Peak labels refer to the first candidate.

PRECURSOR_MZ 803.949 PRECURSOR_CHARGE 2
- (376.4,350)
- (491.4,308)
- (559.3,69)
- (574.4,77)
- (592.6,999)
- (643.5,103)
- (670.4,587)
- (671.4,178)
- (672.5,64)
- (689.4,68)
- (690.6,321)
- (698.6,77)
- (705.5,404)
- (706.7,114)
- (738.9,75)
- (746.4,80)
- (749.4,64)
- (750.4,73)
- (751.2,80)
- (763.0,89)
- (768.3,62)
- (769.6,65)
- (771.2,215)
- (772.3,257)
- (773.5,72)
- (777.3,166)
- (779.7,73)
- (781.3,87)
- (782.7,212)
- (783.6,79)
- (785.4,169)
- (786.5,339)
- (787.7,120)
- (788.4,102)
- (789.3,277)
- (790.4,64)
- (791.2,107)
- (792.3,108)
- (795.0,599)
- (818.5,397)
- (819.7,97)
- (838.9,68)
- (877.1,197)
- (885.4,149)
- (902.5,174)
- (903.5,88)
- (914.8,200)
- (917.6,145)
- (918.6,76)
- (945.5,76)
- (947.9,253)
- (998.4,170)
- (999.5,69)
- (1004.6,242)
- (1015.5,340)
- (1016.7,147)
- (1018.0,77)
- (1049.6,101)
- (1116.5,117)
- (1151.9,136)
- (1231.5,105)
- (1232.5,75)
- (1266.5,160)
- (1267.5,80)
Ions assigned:
376.4 → y1
491.4 → y2
574.4 → y3-H2O
592.6 → y3
690.6 → y10²⁺
705.5 → y4
772.3 → b7-NH3
773.5 → b7-NH3 isotope
789.3 → b7
790.4 → b7 isotope
795.0 → precursor-H2O²⁺
818.5 → y5
819.7 → y5 isotope
885.4 → b8-NH3
902.5 → b8
903.5 → b8 isotope
917.6 → y6
918.6 → y6 isotope
998.4 → b9-NH3
999.5 → b9-NH3 isotope
1015.5 → b9
1016.7 → b9 isotope
1116.5 → b10
1151.9 → y8
1231.5 → b11
1232.5 → b11 isotope
1266.5 → y9
1267.5 → y9 isotope
Hits:
- NLLDSM(ox)VLITDK(tmt) - confident, 99%
Calculated monoisotopic mass: 1605.8850 Da
Bond coverage: 9 of 11
Protein match: Glypican-1 (Gpc1, Q9QZF2)
Organism: Mus musculus
Observed mass: 1605.883 Da

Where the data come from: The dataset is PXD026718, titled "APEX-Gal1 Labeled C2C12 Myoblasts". This one is from Mus musculus. Recorded for this sample: strain: C2C12; material: myoblast cells; treatment: APEX-galectin-1 proximity labeling; extract: streptavidin enrichment of biotinylated proteins. Proteins were subjected to digestion with trypsin. The instrument was Orbitrap Fusion, and the fragmentation method was CID. MS2 resolution: low (0.5 m/z tolerance).